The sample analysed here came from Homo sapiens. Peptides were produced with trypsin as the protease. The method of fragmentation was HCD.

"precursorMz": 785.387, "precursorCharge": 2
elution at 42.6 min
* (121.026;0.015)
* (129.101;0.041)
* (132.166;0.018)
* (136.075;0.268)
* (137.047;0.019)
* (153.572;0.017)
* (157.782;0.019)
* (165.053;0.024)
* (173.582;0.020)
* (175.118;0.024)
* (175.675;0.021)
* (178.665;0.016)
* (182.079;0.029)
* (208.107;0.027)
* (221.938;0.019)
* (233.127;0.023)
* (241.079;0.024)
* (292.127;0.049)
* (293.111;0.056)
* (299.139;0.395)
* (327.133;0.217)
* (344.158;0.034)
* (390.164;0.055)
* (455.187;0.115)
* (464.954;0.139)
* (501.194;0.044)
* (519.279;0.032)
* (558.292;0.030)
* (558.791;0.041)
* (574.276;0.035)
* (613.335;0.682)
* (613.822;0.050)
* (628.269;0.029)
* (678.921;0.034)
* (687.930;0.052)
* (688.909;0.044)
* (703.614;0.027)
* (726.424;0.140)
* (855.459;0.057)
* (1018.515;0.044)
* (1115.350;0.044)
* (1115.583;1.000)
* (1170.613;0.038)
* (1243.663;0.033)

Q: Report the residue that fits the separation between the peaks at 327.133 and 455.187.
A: The peaks are 128.054 apart, matching glutamine (Q) with residue mass 128.059.

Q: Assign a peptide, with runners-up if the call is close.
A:
1) YYQPYEIPAVNGR: confident

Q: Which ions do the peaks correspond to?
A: immonium Y = 136.075, y1+ = 175.118, YQ internal = 292.127, YE internal = 293.111, a2+ = 299.139, b2+ = 327.133, PYE internal = 390.164, b3+ = 455.187, y10++ = 558.292, y10++ iso1 = 558.791, y6+ = 613.335, y11-NH3++ = 613.822, y7+ = 726.424, y8+ = 855.459, y9+ = 1018.515, y10+ = 1115.583, y11+ = 1243.663

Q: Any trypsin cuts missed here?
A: The peptide contains none.

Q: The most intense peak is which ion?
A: The ion y10+ accounts for m/z 1115.583: the last 10 residues (PYEIPAVNGR), charge 1+.

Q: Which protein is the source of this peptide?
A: Macrophage immunometabolism regulator (MACIR, Q96GV9), residues 113 to 125.

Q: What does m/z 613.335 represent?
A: That's y6+ at m/z 613.335, in other words the last 6 residues (PAVNGR), charge 1+.